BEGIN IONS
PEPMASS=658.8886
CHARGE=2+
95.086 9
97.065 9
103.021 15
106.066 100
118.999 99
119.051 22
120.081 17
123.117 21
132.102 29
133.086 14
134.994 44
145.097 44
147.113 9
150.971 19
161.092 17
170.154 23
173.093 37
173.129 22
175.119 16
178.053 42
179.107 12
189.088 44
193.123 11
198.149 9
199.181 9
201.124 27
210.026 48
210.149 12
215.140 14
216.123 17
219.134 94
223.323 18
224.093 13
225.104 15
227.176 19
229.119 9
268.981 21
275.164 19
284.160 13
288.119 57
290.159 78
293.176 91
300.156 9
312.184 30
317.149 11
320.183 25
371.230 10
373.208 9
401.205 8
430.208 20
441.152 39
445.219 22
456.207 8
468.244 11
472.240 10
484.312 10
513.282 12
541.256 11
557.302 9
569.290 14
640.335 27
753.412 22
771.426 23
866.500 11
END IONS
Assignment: TADLASVLLLTSL [0.99]
Calculated monoisotopic mass: 1315.7599 Da | Precursor error: +2.1 ppm | Cleavages seen: 8 of 12 | Organism: Saccharomyces cerevisiae | Termini: one end was not made by the enzyme
Interpreted peaks: 132.102 y1, 219.134 y2, 320.183 y3, 173.093 b2, 288.119 b3, 401.205 b4, 472.240 b5, 771.426 b8, 201.124 y2-18, 541.256 b6-18, 640.335 b7-18, 753.412 b8-18, 866.500 b9-18, 145.097 a2, 373.208 a4, 300.156 internal-ADL, 371.230 internal-LASV

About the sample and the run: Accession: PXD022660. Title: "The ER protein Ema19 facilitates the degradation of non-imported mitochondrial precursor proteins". The study covers Chlamydomonas reinhardtii and Saccharomyces cerevisiae. Recorded for this sample: material: cell lysate; medium: full medium with 2% glucose; extract: GFP-Trap co-immunoprecipitation, on-bead tryptic digest. Digestion: trypsin. The data come from Q Exactive HF. The software merged each recognised isotope cluster into one peak at charge 1.